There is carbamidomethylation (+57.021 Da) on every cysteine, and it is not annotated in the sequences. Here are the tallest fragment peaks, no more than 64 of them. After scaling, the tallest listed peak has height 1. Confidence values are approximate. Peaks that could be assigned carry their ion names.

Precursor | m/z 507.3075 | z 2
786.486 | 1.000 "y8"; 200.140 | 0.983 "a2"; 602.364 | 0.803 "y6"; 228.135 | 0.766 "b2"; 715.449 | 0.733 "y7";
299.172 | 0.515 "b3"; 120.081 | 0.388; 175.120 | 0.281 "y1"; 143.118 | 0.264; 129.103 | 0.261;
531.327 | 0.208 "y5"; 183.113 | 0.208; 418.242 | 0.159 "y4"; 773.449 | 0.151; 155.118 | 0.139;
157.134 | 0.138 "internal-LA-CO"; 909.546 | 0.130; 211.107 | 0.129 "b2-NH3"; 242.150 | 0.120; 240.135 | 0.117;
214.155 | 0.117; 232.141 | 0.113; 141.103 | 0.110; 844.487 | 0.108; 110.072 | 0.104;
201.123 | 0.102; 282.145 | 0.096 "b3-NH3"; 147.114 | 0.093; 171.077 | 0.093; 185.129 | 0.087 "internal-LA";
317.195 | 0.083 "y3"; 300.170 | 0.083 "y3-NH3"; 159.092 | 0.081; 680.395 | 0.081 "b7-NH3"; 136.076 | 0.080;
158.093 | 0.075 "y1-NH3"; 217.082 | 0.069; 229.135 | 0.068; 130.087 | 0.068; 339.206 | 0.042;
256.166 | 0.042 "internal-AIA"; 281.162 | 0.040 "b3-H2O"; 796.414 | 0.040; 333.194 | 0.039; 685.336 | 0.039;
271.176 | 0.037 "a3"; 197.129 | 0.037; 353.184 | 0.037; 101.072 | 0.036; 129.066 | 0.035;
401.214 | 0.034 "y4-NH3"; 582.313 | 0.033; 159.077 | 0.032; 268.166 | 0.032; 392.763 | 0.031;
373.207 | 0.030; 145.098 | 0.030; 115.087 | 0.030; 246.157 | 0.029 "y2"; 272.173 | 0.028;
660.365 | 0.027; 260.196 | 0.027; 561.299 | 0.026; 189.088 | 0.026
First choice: NLAIALTAAR
Chance of being right: 0.99
Mods: none; Protein's organism: Homo sapiens; Residues the ladder does not order: N1-L2

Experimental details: The sample comes from Homo sapiens. The sample: material: brain tumor tissue; clinical group: meningioma. The enzyme used for digestion was trypsin. MS2 spectra: HCD, acquired on Q Exactive.